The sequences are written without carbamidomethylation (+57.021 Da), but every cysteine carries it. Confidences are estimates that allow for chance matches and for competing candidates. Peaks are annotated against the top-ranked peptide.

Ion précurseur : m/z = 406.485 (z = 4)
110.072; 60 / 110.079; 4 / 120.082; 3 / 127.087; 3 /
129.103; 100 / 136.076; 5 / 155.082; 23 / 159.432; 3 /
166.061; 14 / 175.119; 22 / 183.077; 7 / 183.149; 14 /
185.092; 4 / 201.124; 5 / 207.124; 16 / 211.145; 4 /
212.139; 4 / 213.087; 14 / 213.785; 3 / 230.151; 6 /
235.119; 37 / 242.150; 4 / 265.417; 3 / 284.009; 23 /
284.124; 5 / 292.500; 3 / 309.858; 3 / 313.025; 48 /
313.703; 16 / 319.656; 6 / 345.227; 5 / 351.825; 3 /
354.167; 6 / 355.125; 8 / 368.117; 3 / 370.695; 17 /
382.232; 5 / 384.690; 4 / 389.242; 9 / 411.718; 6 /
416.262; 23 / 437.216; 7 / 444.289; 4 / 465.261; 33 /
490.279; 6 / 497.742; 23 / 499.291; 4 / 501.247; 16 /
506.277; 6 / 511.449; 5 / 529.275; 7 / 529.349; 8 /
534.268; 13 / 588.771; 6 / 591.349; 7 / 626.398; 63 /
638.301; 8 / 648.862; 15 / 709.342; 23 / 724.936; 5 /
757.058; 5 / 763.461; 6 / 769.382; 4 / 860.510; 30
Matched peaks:
y_1+ 175.119
y_3+ 416.262
y_4+ 529.349
y_5+ 626.398
y_5++ 313.703
y_6+ 763.461
y_6++ 382.232
y_7+ 860.510
y_8++ 499.291
y_10++ 591.349
y_11++ 648.862
y_12+++ 465.261
b_2+ 230.151
b_2-H2O+ 212.139
internal PDA 284.124
internal DAIH 437.216
internal PDAIH 534.268
immonium H 110.072
Rank 1: TKPDAIHPHPLLQR, 99%
Formula: C73H119N23O19 | Matched intensity: 38% | Bond coverage: 10 of 13 | Taxon: Homo sapiens | Neutral mass: 1621.911 Da | Order taken from the database: T1-K2, A5-I6, L12-Q13

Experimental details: Sample organism: Homo sapiens. Ions fragmented via HCD.